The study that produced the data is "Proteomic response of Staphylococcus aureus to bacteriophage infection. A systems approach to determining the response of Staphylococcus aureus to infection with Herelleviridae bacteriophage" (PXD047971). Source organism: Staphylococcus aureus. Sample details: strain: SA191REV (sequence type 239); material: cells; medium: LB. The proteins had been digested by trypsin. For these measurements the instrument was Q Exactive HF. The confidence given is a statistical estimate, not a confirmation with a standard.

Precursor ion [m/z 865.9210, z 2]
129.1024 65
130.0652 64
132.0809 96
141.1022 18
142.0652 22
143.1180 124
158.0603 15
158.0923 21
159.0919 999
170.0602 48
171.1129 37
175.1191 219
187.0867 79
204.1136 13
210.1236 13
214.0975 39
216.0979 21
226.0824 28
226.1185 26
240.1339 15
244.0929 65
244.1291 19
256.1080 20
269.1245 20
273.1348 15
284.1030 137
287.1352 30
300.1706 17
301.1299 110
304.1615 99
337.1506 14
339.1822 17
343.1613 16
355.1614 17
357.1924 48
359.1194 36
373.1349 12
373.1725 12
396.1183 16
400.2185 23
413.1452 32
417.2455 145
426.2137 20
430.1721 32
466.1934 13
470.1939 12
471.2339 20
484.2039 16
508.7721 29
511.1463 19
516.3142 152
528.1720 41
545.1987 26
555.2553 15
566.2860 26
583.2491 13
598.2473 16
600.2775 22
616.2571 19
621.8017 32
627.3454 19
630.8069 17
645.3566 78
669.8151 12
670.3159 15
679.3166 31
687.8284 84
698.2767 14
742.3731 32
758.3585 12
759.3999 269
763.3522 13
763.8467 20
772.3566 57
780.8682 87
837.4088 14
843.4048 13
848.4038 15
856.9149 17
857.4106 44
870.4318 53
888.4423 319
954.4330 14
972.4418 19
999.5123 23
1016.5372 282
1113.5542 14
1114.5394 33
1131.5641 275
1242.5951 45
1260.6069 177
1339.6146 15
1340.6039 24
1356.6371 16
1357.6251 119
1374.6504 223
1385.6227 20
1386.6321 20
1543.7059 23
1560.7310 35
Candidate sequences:
#1 GLWNEDKENEVIER - 0.99
Modified residues: none
Chemical formula: C74H115N21O27
Monoisotopic mass: 1729.8271 Da
Intensity explained: 82%
Protein: Pyruvate dehydrogenase E1 component subunit alpha (pdhA, P60089)
Position in protein: 309-322
Neutral mass: 1729.827 Da
Order not fixed by the main ion series: none
Fragment annotation:
imm(W) 159.0919
y_7 888.4423
y_8 1016.5372
y_9 1131.5641
y_6 759.3999
y_11 1374.6504
y_1 175.1191
y_10 1260.6069
y_4 516.3142
y_3 417.2455
a_2 143.1180
y_11-NH3 1357.6251
WN internal 301.1299
y_2 304.1615
y_12++ 780.8682
y_11++ 687.8284
y_5 645.3566
NE internal 244.0929
y_12-NH3++ 772.3566
y_7-H2O 870.4318
b_3 357.1924
y_10-H2O 1242.5951
parent-NH3++ 857.4106
b_2 171.1129
NED internal 359.1194
y_12 1560.7310
y_9-NH3 1114.5394
WNE internal 430.1721
y_10-H2O++ 621.8017
y_6-NH3 742.3731
y_11-NH3++ 679.3166
y_2-NH3 287.1352
y_8++ 508.7721
NE-H2O internal 226.0824
WNED internal 545.1987
y_9++ 566.2860
y_8-NH3 999.5123
y_3-NH3 400.2185
y_12-NH3 1543.7059
b_5 600.2775
NE-CO internal 216.0979
y_1-NH3 158.0923
b_4 471.2339
DK internal 244.1291
b_8 972.4418
y_5-H2O 627.3454
b_3-H2O 339.1822
y_10++ 630.8069
parent-H2O++ 856.9149
LW internal 300.1706
EDK-H2O internal 355.1614
y_11-H2O 1356.6371
NEV internal 343.1613
WN-CO internal 273.1348
y_13++ 837.4088
b_6-NH3 698.2767
b_8-H2O 954.4330
y_9-H2O 1113.5542
b_7 843.4048
b_5-NH3 583.2491
ENE internal 373.1349
EDK internal 373.1725